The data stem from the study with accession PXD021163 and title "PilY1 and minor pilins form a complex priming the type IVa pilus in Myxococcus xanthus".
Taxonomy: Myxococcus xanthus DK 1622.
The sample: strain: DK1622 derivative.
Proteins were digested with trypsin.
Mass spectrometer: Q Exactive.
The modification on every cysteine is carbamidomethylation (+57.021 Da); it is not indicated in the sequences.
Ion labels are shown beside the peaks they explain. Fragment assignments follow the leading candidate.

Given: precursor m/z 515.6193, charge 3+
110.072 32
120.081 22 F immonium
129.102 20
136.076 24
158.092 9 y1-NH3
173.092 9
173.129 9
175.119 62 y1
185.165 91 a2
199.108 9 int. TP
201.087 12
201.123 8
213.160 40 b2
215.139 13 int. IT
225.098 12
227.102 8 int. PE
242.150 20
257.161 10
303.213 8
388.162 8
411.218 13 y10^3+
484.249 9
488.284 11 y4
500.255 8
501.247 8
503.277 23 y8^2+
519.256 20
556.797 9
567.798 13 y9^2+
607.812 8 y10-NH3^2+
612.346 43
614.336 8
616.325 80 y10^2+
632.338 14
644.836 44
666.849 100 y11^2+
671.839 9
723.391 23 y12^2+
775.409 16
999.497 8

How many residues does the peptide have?
13 amino acid residues.

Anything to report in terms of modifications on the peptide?
No modifications to list.

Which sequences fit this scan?
1) VITPEFVRDEIAR (prob. 0.99)
Likely interfering peptide: KFDAGIAEIISHYPPDRK (4+, m/z 515.03): 303.213 -> y2; 519.256 -> b5; 612.346 -> y5; 632.338 -> b6; 775.409 -> y6; 999.497 -> y8